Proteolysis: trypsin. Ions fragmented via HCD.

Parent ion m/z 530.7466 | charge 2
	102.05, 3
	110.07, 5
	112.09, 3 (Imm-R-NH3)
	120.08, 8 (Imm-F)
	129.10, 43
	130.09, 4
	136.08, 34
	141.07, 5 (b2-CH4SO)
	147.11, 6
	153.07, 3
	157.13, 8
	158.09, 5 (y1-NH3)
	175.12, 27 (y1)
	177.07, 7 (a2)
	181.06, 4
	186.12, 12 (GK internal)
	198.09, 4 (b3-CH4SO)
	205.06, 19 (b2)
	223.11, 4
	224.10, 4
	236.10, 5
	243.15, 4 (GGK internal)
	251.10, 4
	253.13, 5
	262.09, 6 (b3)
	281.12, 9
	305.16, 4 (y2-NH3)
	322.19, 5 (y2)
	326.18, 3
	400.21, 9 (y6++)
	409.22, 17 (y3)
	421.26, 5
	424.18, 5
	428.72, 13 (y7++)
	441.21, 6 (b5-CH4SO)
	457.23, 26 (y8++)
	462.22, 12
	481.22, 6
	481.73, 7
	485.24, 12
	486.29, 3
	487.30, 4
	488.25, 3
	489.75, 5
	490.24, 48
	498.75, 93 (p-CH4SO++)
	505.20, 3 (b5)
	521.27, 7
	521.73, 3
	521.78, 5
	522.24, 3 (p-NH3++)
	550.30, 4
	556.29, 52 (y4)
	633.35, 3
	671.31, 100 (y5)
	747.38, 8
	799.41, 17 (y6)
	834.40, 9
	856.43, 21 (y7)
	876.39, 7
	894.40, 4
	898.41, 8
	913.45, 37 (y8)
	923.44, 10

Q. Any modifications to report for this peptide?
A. The answer is yes: oxidation on M1.

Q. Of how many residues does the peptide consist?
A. Residues: 9.

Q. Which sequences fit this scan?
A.
#1 M(ox)GGKDFSFR [99%]

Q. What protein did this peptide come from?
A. Atlastin-3 (ATL3, Q6DD88), residues 404 to 412.

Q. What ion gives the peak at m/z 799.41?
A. That's y6 at m/z 799.41, in other words the last 6 residues (KDFSFR), charge 1+.